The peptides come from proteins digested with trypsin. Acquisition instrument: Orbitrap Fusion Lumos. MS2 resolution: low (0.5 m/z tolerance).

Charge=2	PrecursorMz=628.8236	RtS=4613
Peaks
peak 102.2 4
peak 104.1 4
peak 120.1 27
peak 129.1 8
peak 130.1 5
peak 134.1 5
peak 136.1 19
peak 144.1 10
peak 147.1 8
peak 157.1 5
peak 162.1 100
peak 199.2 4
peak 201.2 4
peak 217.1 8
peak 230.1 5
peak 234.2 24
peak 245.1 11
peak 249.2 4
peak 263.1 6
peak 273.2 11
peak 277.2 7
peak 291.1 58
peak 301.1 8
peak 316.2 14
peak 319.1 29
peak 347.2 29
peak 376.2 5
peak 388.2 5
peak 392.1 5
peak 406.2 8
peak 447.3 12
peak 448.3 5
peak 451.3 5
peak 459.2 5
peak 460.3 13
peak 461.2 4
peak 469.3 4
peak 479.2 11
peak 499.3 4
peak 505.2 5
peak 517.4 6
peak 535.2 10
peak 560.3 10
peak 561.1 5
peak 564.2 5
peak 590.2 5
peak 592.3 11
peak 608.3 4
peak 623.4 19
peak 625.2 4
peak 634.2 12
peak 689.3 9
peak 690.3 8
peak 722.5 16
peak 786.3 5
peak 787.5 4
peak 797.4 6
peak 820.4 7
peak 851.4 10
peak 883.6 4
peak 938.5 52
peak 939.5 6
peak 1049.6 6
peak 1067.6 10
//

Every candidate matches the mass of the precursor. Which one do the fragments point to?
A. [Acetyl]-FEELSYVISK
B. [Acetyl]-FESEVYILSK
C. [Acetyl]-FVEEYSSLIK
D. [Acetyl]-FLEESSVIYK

Answer: B, [Acetyl]-FESEVYILSK. For the b and y ions, the match counts are 9 for A, 15 for B, 4 for C and 3 for D.

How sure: 0.99
Fragment matches:
immonium F: 120.1
y(1)-H2O+: 129.1
immonium Y: 136.1
y(1)+: 147.1
a(1)+: 162.1
y(2)-NH3+: 217.1
y(2)+: 234.2
a(2)+: 291.1
b(2)-H2O+: 301.1
b(2)+: 319.1
y(3)+: 347.2
b(3)-H2O+: 388.2
b(3)+: 406.2
y(4)+: 460.3
y(4)+ isotope: 461.2
b(4)+: 535.2
y(5)+: 623.4
b(5)+: 634.2
y(6)+: 722.5
b(6)+: 797.4
y(7)+: 851.4
y(8)+: 938.5
y(8)+ isotope: 939.5
y(9)+: 1067.6